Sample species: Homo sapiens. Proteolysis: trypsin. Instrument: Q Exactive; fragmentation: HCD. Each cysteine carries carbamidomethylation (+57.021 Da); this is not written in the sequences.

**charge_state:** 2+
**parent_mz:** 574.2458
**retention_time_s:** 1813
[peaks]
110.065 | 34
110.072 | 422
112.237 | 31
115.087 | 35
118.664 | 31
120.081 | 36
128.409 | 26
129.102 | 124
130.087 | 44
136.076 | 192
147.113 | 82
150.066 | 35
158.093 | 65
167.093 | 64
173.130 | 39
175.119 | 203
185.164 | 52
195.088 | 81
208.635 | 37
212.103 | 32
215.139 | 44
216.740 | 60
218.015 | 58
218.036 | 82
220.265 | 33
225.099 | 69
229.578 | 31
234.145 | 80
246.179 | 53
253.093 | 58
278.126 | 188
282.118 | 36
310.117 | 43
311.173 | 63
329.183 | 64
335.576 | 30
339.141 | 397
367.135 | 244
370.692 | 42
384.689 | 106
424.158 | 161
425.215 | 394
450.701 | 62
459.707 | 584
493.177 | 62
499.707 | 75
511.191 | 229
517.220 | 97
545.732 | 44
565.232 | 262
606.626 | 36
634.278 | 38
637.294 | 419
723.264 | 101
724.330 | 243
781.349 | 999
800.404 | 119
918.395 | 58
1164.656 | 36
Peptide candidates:
1) GGDHGSPDSYR (confidence 99%)
Mods: none
Molecular formula: C46H66N16O19
Theoretical neutral mass: 1146.4690 Da
Share of listed intensity explained: 74%
Backbone bonds with an ion: 8 of 10
Protein match: Adenylosuccinate lyase (ADSL, P30566)
Species: Homo sapiens
Observed mass: 1146.477 Da
Peptide ends: one end was not made by the enzyme
Residues whose order the peaks leave open: P7-D8, S9-Y10
Ions assigned: 175.119 = y1 | 425.215 = y3 | 637.294 = y5 | 724.330 = y6 | 781.349 = y7 | 459.707 = y8++ | 517.220 = y9++ | 545.732 = y10++ | 367.135 = b4 | 424.158 = b5 | 511.191 = b6 | 723.264 = b8 | 158.093 = y1-NH3 | 450.701 = y8-H2O++ | 493.177 = b6-H2O | 339.141 = a4 | 565.232 = precursor-H2O++ | 167.093 = int. HG-CO | 195.088 = int. HG | 225.099 = int. DH-CO | 253.093 = int. DH | 282.118 = int. HGS | 310.117 = int. GDH | 110.072 = imm. H | 136.076 = imm. Y